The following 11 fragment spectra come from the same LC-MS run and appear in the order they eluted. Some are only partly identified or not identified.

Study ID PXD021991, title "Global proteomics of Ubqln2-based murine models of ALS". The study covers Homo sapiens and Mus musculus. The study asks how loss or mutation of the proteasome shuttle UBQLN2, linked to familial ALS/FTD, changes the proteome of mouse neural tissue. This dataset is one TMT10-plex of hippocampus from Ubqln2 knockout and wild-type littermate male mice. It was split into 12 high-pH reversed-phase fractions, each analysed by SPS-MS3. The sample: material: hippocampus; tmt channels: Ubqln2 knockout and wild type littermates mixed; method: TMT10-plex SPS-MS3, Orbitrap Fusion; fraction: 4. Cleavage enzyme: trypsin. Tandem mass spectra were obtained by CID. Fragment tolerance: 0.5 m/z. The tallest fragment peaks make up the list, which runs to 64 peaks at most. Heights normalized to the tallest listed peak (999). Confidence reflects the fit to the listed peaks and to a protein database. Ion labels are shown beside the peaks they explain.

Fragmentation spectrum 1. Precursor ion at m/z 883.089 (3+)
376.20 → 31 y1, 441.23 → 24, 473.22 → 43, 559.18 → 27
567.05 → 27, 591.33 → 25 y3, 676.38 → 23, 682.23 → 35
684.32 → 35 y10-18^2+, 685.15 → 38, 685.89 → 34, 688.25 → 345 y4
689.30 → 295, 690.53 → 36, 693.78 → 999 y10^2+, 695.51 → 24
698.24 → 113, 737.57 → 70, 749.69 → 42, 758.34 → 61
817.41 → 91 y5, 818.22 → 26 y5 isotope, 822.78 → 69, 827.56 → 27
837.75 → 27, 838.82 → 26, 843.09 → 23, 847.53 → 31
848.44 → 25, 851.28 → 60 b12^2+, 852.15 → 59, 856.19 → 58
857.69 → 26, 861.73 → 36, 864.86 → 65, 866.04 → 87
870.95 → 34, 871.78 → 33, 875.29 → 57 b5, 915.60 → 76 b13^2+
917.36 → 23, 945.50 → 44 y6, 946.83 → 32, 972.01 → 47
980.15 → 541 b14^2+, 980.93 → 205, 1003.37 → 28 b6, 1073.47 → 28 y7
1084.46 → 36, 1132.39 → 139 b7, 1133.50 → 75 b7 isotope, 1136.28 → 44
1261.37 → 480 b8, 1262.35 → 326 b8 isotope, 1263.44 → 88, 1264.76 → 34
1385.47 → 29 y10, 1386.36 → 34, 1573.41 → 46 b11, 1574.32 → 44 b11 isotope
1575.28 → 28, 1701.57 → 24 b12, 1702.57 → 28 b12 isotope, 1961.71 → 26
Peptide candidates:
#1 [+229.1629]-DQC[+57.0215]NQQEEPSQQQEPSQK[+229.1629] isolated at M+1 | high
Theoretical neutral mass: 2645.2393 Da
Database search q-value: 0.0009

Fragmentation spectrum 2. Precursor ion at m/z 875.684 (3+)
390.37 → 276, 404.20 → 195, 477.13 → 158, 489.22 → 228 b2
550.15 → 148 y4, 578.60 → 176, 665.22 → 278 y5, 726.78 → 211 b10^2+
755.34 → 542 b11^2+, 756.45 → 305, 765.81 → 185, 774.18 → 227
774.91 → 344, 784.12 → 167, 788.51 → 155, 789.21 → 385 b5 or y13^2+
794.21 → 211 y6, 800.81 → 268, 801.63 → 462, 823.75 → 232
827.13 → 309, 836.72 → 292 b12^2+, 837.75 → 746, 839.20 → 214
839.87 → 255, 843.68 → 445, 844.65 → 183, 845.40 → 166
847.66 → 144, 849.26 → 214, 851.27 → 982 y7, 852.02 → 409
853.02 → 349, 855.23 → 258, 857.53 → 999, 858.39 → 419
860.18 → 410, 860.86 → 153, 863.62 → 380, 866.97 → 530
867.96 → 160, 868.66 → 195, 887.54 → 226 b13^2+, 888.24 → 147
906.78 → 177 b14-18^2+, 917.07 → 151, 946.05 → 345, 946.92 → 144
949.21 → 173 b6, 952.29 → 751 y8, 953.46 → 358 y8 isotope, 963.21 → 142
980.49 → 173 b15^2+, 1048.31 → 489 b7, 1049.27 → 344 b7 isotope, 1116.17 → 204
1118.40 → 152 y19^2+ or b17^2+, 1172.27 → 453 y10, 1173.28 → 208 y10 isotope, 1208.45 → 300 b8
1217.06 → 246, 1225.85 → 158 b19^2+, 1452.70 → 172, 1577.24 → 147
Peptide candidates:
#1 [+229.1629]-C[+57.0215]VN[+0.9840]GQC[+57.0215]VC[+57.0215]DEGYTGEDC[+57.0215]SQR isolated at M+1 | medium
#2 [+229.1629]-C[+57.0215]VNGQ[+0.9840]C[+57.0215]VC[+57.0215]DEGYTGEDC[+57.0215]SQR isolated at M+1 | very low

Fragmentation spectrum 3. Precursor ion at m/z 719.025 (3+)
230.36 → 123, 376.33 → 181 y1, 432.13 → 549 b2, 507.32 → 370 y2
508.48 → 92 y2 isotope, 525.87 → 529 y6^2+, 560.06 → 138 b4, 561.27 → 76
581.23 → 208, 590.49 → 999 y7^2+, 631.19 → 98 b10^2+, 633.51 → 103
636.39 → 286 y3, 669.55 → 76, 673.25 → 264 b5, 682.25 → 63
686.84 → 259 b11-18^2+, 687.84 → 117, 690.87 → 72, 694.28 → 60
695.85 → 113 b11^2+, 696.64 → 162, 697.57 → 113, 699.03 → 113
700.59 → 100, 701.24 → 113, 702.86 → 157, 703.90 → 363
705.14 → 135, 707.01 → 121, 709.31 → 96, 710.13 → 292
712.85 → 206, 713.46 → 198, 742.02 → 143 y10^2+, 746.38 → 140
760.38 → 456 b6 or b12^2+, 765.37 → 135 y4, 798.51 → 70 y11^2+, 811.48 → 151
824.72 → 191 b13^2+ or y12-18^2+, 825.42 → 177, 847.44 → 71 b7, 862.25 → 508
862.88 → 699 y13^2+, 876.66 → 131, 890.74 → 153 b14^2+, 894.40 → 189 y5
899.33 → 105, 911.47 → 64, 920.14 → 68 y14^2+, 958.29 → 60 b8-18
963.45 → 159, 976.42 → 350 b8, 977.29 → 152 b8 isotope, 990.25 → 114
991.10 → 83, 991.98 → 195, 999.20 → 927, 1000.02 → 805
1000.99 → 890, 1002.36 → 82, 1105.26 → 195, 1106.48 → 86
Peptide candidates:
#1 [+229.1629]-SN[+0.9840]GALSSEEREEEMK[+229.1629] | fairly high
Theoretical neutral mass: 2154.0516 Da
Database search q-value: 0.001

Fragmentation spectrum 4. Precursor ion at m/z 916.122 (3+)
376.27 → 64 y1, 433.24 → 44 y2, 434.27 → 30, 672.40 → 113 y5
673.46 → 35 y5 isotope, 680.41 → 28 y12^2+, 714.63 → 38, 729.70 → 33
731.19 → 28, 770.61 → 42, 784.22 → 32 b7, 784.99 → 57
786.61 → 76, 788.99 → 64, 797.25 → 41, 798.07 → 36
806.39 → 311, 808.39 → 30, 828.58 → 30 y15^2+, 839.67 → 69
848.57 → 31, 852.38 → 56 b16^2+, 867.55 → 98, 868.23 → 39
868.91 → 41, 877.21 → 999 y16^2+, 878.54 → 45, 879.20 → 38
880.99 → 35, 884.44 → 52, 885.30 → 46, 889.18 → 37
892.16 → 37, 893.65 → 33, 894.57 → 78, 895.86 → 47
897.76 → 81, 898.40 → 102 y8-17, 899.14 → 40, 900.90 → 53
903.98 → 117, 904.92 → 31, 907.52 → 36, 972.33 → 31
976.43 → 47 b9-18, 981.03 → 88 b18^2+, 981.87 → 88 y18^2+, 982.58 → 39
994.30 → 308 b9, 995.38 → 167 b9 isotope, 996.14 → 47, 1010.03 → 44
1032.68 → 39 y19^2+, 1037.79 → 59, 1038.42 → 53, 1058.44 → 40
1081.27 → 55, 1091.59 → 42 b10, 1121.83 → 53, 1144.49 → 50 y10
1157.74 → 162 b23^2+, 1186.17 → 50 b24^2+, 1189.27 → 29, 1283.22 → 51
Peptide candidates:
#1 TEGHEETPLPPAQSQTQEGGPAAGK[+229.1629] | high
Theoretical neutral mass: 2745.3409 Da
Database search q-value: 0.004

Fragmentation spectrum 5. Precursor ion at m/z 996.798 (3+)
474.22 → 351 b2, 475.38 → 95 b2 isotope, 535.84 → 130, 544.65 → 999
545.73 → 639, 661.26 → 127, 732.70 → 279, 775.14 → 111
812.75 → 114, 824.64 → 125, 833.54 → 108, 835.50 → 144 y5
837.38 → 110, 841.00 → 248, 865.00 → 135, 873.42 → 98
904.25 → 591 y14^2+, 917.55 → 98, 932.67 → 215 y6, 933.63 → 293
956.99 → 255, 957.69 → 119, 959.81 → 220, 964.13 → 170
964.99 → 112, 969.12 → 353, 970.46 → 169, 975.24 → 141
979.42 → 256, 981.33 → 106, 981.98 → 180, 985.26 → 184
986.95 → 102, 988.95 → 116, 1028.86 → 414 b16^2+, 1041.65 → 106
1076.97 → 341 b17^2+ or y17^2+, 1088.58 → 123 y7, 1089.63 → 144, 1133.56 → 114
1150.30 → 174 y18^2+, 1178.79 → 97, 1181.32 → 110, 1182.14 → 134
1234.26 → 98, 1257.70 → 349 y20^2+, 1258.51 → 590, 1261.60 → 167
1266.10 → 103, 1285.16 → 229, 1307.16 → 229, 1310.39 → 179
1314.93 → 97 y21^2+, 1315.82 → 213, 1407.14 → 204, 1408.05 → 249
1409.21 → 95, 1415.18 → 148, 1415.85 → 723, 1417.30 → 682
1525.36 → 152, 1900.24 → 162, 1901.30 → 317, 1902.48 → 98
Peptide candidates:
#1 [+229.1629]-EDSQFSEEGASEC[+57.0215]VDRPPC[+57.0215]TTK[+229.1629] isolated at M+1 | low

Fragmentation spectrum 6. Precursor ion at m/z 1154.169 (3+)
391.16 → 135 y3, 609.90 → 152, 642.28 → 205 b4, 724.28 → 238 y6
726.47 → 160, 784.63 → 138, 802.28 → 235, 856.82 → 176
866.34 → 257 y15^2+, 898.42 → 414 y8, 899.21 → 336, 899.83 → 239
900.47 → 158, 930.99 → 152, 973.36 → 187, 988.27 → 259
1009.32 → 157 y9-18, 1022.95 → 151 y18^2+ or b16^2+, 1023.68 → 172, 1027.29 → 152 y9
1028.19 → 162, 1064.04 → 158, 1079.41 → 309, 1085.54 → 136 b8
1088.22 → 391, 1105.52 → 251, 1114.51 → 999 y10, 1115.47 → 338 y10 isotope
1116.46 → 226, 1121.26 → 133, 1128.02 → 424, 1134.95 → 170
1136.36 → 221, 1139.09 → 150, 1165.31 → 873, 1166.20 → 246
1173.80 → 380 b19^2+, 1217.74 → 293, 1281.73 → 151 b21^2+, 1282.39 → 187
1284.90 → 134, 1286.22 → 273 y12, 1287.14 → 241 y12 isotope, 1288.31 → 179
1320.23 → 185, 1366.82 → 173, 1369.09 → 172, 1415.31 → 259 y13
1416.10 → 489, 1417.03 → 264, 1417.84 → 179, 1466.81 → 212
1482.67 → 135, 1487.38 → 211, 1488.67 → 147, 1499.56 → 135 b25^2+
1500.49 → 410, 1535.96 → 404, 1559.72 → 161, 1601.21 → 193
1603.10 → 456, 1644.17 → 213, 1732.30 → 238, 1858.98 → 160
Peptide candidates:
#1 [+229.1629]-SPDLSNQNSDQANEEWETASESSDFASER isolated at M+1 | low
#2 [+229.1629]-SPDLSNQNSDQ[+0.9840]ANEEWETASESSDFASER | very low
#3 [+229.1629]-SPDLSNQNSDQAN[+0.9840]EEWETASESSDFASER | very low
#4 [+229.1629]-SPDLSNQN[+0.9840]SDQANEEWETASESSDFASER | very low

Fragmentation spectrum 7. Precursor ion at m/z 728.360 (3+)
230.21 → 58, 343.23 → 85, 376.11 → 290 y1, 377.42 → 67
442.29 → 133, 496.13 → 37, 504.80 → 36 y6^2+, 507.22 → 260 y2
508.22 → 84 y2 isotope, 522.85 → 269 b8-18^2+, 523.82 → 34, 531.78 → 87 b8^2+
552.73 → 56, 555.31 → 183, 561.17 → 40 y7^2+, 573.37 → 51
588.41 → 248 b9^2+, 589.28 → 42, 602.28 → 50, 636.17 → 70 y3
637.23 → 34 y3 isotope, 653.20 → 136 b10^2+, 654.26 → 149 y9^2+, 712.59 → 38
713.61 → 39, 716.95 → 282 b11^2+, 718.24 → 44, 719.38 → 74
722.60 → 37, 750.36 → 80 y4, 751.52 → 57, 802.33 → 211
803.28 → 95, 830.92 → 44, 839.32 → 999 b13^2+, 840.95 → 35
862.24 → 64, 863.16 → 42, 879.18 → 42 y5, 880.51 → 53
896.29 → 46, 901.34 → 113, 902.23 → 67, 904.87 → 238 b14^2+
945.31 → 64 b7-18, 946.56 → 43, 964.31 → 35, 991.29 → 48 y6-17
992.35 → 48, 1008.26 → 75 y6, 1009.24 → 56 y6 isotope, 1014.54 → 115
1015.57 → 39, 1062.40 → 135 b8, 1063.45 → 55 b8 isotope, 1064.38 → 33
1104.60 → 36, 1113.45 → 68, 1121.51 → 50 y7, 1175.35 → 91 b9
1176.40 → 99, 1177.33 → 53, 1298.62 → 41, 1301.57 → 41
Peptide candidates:
#1 [+229.1629]-DVEMGN[+0.9840]SVIEENEMK[+229.1629] | fairly high
Theoretical neutral mass: 2182.0539 Da
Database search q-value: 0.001

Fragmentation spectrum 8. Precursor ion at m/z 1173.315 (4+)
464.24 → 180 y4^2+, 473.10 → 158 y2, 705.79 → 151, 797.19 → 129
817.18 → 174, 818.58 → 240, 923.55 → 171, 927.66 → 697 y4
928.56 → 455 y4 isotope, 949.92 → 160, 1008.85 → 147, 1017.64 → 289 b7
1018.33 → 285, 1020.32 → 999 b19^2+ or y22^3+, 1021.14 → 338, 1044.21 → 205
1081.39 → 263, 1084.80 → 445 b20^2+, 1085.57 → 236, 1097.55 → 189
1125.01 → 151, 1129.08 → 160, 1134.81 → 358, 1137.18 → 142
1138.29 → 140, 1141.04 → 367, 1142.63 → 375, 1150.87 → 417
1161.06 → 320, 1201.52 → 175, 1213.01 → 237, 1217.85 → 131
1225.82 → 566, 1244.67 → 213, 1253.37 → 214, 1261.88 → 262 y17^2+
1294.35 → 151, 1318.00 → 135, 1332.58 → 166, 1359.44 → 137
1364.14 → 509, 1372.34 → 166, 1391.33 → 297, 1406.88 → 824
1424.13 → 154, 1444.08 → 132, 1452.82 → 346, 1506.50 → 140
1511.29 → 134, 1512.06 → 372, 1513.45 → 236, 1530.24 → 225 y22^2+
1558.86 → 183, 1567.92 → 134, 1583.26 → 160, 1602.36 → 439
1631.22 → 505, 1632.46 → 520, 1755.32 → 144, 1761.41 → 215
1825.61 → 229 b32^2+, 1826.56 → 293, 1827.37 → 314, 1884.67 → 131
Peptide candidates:
#1 [+229.1629]-EEISEAEPGGGSSGDGRPPEESTQEMMEEEEEIPK[+229.1629]PK[+229.1629] isolated at M+1 | low

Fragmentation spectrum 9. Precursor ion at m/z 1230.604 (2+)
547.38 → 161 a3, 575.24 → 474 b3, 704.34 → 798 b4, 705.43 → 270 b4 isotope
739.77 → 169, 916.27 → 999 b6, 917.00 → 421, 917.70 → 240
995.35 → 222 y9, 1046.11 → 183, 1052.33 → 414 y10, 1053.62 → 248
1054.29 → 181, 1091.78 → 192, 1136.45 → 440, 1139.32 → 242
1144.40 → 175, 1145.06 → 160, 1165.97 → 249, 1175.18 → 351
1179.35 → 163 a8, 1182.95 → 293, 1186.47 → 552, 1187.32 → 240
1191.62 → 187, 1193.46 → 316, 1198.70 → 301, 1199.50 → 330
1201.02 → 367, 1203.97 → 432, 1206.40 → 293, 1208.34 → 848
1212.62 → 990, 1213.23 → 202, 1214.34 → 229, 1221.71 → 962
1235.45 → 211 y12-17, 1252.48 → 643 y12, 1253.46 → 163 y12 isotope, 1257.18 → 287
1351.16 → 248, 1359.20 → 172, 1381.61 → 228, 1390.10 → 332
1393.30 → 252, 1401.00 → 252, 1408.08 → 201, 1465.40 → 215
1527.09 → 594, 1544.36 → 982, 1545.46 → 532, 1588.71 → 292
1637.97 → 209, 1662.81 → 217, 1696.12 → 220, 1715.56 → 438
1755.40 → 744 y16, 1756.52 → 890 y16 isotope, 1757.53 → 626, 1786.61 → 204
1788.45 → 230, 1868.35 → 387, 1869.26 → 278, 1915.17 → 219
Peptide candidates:
#1 [+229.1629]-TLMEPDQYSLGSYAPVSESR isolated at M+1 | medium
#2 [+229.1629]-TLMEPDQ[+0.9840]YSLGSYAPVSESR | very low
Deamidation and a 13C precursor both add about 1 Da.

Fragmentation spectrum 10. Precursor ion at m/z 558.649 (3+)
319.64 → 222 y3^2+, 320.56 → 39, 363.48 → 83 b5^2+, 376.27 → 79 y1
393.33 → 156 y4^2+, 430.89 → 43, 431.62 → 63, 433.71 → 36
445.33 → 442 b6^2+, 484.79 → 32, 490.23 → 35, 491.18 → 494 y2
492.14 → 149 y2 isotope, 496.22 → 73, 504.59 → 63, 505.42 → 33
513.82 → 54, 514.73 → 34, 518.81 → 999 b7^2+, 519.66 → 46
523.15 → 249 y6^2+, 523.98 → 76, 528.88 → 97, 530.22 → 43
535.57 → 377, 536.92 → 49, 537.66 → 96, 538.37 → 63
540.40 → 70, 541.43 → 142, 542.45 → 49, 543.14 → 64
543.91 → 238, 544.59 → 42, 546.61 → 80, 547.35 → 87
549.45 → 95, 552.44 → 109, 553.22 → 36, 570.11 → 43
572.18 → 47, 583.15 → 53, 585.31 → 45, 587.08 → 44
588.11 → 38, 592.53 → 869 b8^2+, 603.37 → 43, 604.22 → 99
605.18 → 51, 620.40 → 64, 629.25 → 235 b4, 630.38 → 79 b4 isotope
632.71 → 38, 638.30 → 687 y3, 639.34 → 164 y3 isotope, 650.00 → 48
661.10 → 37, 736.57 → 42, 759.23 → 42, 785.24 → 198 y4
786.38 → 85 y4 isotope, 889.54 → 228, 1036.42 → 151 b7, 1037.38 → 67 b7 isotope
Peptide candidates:
#1 [+229.1629]-LGTQPYFFN[+0.9840]K[+229.1629] | high
Theoretical neutral mass: 1672.9230 Da
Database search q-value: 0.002

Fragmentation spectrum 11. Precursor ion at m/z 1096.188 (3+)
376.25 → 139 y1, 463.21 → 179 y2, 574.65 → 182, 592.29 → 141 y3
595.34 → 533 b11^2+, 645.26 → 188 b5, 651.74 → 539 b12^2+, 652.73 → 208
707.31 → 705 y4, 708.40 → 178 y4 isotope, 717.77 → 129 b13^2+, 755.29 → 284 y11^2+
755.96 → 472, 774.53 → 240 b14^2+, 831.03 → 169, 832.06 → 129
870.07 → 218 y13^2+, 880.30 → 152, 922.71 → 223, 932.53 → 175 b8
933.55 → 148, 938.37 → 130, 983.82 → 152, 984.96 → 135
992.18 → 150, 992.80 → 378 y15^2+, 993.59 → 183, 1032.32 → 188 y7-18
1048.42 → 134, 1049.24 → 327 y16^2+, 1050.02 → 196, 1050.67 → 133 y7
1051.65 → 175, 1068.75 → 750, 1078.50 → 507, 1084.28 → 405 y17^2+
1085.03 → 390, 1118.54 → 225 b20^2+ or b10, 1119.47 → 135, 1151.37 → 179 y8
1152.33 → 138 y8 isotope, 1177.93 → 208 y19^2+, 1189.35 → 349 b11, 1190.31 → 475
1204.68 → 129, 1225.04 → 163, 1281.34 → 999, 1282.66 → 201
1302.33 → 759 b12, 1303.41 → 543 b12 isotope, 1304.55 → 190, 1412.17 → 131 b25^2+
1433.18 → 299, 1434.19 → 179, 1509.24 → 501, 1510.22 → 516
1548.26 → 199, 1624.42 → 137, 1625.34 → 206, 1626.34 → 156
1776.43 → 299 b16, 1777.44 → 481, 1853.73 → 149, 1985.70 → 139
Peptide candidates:
#1 [+229.1629]-GAESAESADAAIMNNDPNFTETIDESK[+229.1629] isolated at M+1 | medium
#2 [+229.1629]-GAESAESADAAIMN[+0.9840]NDPNFTETIDESK[+229.1629] | very low
#3 [+229.1629]-GAESAESADAAIMNN[+0.9840]DPNFTETIDESK[+229.1629] | very low